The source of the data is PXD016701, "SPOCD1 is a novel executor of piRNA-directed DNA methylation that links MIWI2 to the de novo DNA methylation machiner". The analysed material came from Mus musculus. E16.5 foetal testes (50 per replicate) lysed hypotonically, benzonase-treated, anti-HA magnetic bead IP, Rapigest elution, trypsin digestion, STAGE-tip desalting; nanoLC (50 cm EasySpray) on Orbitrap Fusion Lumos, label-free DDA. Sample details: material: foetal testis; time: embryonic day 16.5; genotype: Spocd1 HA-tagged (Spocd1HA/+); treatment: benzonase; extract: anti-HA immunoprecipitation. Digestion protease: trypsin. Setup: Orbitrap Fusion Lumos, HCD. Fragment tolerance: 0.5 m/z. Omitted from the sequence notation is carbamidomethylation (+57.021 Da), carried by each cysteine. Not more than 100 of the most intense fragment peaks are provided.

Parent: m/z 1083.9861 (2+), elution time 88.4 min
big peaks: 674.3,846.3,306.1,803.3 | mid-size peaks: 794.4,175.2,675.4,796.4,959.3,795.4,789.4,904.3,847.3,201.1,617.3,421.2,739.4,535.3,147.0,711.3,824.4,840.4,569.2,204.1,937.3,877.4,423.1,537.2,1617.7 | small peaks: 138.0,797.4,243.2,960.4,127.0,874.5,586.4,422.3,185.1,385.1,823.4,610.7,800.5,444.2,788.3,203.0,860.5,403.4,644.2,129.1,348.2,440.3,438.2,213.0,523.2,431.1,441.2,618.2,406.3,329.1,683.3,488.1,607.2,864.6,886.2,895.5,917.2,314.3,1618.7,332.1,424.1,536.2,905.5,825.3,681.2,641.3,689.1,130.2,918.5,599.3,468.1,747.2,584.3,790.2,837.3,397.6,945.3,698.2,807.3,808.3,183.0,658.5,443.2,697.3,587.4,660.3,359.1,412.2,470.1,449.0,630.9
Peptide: TTEAM[+15.9949]GTGSGEGLLGDGPVDMR
Estimated confidence: 0.99
Modified residues: oxidation on M5 | Chemical formula: C86H143N25O36S2 | Intensity explained: 37% | Backbone bonds with an ion: 13 of 21 | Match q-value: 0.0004 | Precursor neutral mass: 2165.958 Da
Identified fragments: 674.3 is y6, 846.3 is y8, 306.1 is y2, 175.2 is y1, 675.4 is y6 isotope, 959.3 is y9, 789.4 is y7, 847.3 is y8 isotope, 617.3 is y5, 421.2 is y3, 1617.7 is y17, 960.4 is y9 isotope, 185.1 is b2-H2O, 385.1 is b4-H2O, 203.0 is b2, 618.2 is y5 isotope, 607.2 is b6, 1618.7 is y17 isotope, 332.1 is b3, 918.5 is y19++, 599.3 is y5-H2O, 747.2 is b8-H2O, 790.2 is y7 isotope, 658.5 is y13++